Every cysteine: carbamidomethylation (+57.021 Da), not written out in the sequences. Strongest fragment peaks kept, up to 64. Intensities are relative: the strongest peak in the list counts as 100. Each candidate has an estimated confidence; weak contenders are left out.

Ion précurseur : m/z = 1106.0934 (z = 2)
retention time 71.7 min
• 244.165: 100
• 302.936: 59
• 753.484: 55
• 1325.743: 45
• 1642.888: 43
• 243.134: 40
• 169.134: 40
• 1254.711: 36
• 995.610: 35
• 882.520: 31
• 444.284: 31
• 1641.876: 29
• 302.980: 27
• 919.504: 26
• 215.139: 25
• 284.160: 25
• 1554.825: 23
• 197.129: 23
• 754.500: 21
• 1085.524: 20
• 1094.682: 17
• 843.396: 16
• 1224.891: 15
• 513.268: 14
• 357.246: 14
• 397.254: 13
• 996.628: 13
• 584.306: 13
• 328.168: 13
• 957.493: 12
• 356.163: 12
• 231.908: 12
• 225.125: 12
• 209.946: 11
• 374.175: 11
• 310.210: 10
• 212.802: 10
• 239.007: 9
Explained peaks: y2 244.165, y7 753.484, y12 1325.743, y15 iso1 1642.888, b2 243.134, int. PV-CO 169.134, y11 1254.711, y9 995.610, y8 882.520, y4 444.284, y15 1641.876, y17^2 919.504, a2 215.139, int. PVS 284.160, int. PV 197.129, y10 1094.682, int. PVSTQ 513.268, y3 357.246, int. PVSTQA 584.306, int. MPV 328.168, b3-H2O 356.163, b2-H2O 225.125, b3 374.175, int. PIV 310.210
Call: EIMPVSTQACVIEPIVSIPK [near certain, 99%]
PTMs: only the fixed ones
Theoretical neutral mass: 2210.1691 Da
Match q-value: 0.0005
Source protein: Histone acetyltransferase KAT6A (KAT6A, Q92794)
Location: 1178-1197
Organism: Homo sapiens
Neutral mass: 2210.172 Da
Residues whose order the peaks leave open: E1-I2, P4-V5, S6-Q8, P14-V16, P19-K20

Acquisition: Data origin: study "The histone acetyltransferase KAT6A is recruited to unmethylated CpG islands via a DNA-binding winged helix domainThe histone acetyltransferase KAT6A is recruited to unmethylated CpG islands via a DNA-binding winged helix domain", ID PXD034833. The sample originates from Homo sapiens. Sample details: strain: HEK293; material: cells; extract: FLAG immunoprecipitation. The digesting enzyme was trypsin. These are HCD spectra acquired on Q Exactive HF.